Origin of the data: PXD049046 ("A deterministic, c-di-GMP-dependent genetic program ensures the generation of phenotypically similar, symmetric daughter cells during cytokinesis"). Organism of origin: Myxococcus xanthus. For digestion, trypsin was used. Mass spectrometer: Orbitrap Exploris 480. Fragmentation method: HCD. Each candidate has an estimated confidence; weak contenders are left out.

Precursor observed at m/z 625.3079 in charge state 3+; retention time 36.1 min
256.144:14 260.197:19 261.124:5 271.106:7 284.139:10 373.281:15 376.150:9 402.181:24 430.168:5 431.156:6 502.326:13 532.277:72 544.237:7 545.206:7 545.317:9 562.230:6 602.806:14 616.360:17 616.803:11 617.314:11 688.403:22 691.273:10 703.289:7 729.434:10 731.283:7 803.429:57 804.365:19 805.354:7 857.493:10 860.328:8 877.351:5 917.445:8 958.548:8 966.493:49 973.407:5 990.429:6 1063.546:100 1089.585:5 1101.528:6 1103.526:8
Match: GADC[+57.0215]VNPAMTGALAALWR (confidence 90%)
Intensity explained: 9% | Bond coverage: 6 of 17 | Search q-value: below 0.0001
Peaks accounted for: y4 at 545.32, y5 at 616.36, y6 at 729.43, y8 at 857.49, y9 at 958.55, y10 at 1089.59